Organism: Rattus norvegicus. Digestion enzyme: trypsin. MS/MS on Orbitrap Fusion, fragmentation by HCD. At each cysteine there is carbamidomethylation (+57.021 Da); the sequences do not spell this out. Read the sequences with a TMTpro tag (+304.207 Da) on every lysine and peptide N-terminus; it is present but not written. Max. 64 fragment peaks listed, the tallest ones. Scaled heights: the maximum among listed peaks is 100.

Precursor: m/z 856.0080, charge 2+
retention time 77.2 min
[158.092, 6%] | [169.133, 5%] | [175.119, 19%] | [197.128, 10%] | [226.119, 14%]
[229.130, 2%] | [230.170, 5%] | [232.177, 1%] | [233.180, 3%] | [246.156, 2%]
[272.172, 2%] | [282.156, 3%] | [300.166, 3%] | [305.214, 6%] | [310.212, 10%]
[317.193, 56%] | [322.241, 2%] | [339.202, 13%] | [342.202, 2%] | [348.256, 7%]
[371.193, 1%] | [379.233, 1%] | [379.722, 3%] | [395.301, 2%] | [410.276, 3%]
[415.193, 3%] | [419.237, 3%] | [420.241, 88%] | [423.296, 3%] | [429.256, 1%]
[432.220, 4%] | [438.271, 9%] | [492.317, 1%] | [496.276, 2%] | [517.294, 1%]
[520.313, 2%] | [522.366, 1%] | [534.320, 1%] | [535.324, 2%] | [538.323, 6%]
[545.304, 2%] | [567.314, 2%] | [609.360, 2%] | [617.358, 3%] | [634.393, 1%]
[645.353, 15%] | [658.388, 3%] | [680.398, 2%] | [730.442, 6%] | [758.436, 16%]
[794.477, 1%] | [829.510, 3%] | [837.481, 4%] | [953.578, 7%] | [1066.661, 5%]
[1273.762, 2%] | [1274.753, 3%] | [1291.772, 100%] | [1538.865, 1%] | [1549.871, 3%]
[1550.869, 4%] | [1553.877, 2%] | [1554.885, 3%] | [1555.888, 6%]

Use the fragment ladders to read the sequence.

For precursor m/z 856.0080 and charge 2+: neutral mass 1710.001 Da.

y series (read from the C-terminus; start 19.018, water plus a proton):
y1 175.119: +156.101 = R
y2 246.156: +71.037 = A
y3 317.193: +71.037 = A
y4 432.220: +115.027 = D
y5 545.304: +113.084 = L/I
y6 658.388: +113.084 = L/I
y 953.578: +295.190 = an unresolved gap
y 1066.661: +113.083 = L/I
y 1291.772: +225.111 = maybe P + Q; order not shown
Remainder from the last y ion to MH+: 419.24 = D with the terminal +304.21

b series, read from the N-terminus, beginning at a proton (1.007):
b1 420.241: +419.234 = D with the terminal +304.21
b2 517.294: +97.053 = P
b3 645.353: +128.059 = Q
b4 758.436: +113.083 = L/I

That gives DPQL(295.190 Da)LLDAAR; these steps do not settle the rest. Read L as L or I.

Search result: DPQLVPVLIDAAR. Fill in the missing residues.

295.190 = VPV (calculated 295.190)
Whole peptide: calculated 1710.000 Da, measured 1710.001.

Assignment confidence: confident
Ions assigned: 1291.77 -> y12; 420.24 -> b1; 317.19 -> y3; 175.12 -> y1; 758.44 -> b4; 645.35 -> b3; 226.12 -> int(PQ); 339.20 -> int(PQL); 310.21 -> int(LVP); 197.13 -> int(VP); 438.27 -> int(PQLV); 953.58 -> y9; 538.32 -> int(PVLID); 730.44 -> a4; 158.09 -> y1-NH3; 305.21 -> tag ion; 169.13 -> int(VP-CO); 1066.66 -> y10; 432.22 -> y4; 837.48 -> y8-NH3; 415.19 -> y4-NH3; 423.30 -> int(PVLI); 658.39 -> y6; 1274.75 -> y12-NH3; 300.17 -> y3-NH3; 617.36 -> a3; 1273.76 -> y12-H2O; 246.16 -> y2; 229.13 -> y2-NH3; 545.30 -> y5; 609.36 -> int(PVLIDA); 342.20 -> int(LID); 535.32 -> int(PQLVP); 371.19 -> int(IDAA); 517.29 -> b2; 379.23 -> y7++; 634.39 -> int(PQLVPV)